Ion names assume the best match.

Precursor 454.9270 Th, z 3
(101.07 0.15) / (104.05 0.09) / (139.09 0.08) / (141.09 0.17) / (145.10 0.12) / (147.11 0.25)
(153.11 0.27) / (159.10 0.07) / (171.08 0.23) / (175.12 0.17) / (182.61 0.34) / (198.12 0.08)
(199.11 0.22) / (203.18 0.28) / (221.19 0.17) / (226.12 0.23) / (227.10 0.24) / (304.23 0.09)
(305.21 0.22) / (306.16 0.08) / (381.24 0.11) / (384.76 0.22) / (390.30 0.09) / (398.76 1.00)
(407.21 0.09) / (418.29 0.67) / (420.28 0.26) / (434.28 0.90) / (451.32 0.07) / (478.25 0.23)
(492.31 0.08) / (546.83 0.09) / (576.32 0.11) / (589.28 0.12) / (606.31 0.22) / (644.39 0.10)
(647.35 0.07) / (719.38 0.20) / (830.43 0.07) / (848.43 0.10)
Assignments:
* 175.12 = y1 +R
* 306.16 = y2 +M
* 407.21 = y3 +T
* 478.25 = y4 +A
* 606.31 = y5 +Q
* 719.38 = y6 +I
* 848.43 = y7 +E
* 418.29 = b1 +(itraq8)-I
* 644.39 = b3 +PE
* 589.28 = y5-NH3
* 830.43 = y7-H2O
* 390.30 = a1
* 101.07 = imm(Q)
* 104.05 = imm(M)
Best match: (itraq8)-IPEIQATMR [0.99]
Precursor mass error: -3.8 ppm; Matched intensity: 29%; Bond coverage: 8 of 8; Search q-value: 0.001; Precursor neutral mass: 1361.759 Da; Order not shown by the fragments: none

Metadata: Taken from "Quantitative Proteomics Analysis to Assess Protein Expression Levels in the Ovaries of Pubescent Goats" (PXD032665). This sample is of Capra hircus origin. Experimental condition: strain: Anhui white goat; material: ovary; itraq mix: prepubertal and pubertal ovaries. Digestion was done with trypsin. The mass spectrometer was Q Exactive HF.